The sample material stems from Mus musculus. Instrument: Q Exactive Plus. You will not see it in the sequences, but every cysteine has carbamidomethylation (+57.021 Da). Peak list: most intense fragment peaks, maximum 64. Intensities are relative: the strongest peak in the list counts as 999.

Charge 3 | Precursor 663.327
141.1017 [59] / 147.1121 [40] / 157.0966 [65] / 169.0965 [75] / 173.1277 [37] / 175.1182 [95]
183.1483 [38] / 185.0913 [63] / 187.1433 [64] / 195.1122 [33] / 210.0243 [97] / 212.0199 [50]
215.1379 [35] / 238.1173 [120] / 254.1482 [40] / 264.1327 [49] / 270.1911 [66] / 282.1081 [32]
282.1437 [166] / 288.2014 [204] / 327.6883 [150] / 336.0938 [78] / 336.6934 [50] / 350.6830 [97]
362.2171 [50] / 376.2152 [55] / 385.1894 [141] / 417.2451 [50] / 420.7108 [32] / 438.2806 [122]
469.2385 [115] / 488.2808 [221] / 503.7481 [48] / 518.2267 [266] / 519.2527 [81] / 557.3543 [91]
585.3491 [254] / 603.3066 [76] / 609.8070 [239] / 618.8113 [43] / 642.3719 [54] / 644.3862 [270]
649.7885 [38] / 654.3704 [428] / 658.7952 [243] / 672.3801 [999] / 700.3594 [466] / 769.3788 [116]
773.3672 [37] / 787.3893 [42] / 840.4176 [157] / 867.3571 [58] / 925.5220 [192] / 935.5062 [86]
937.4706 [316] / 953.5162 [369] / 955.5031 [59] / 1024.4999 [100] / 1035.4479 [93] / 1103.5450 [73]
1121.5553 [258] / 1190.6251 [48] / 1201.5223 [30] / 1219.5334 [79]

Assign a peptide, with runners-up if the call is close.
RLPAFSPPSPAS[Phospho]PDAELR (very strong, 99%)

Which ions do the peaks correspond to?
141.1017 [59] int. PA-CO / 147.1121 [40] unknown / 157.0966 [65] int. SP-CO / 169.0965 [75] int. PA / 173.1277 [37] unknown / 175.1182 [95] y(1)
183.1483 [38] unknown / 185.0913 [63] int. SP / 187.1433 [64] unknown / 195.1122 [33] int. PP / 210.0243 [97] unknown / 212.0199 [50] unknown
215.1379 [35] unknown / 238.1173 [120] unknown / 254.1482 [40] unknown / 264.1327 [49] int. SPP-H2O / 270.1911 [66] b(2) / 282.1081 [32] unknown
282.1437 [166] int. SPP / 288.2014 [204] y(2) / 327.6883 [150] b(6)-H2O²⁺ / 336.0938 [78] int. PAS[Phospho] / 336.6934 [50] b(6)²⁺ / 350.6830 [97] y(6)²⁺
362.2171 [50] unknown / 376.2152 [55] b(7)-H2O²⁺ / 385.1894 [141] y(7)-H3PO4²⁺ / 417.2451 [50] y(3) / 420.7108 [32] y(8)-H3PO4²⁺ / 438.2806 [122] b(4)
469.2385 [115] y(9)-H3PO4²⁺ / 488.2808 [221] y(4) / 503.7481 [48] unknown / 518.2267 [266] y(9)²⁺ / 519.2527 [81] unknown / 557.3543 [91] a(5)
585.3491 [254] b(5) / 603.3066 [76] y(5) / 609.8070 [239] y(12)-H3PO4²⁺ / 618.8113 [43] unknown / 642.3719 [54] unknown / 644.3862 [270] a(6)
649.7885 [38] y(12)-H2O²⁺ / 654.3704 [428] b(6)-H2O / 658.7952 [243] y(12)²⁺ / 672.3801 [999] b(6) / 700.3594 [466] y(6) / 769.3788 [116] y(7)-H3PO4
773.3672 [37] unknown / 787.3893 [42] unknown / 840.4176 [157] y(8)-H3PO4 / 867.3571 [58] y(7) / 925.5220 [192] a(9) / 935.5062 [86] b(9)-H2O
937.4706 [316] y(9)-H3PO4 / 953.5162 [369] b(9) / 955.5031 [59] unknown / 1024.4999 [100] y(10)-H3PO4 / 1035.4479 [93] y(9) / 1103.5450 [73] unknown
1121.5553 [258] y(11)-H3PO4 / 1190.6251 [48] b(12)-H3PO4 / 1201.5223 [30] y(11)-H2O / 1219.5334 [79] y(11)

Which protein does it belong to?
Undifferentiated embryonic cell transcription factor 1 (Utf1, Q6J1H4), residues 7 to 24.

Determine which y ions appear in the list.
y1, y2, y3, y4, y5, y6, y7, y9, y11 and y12.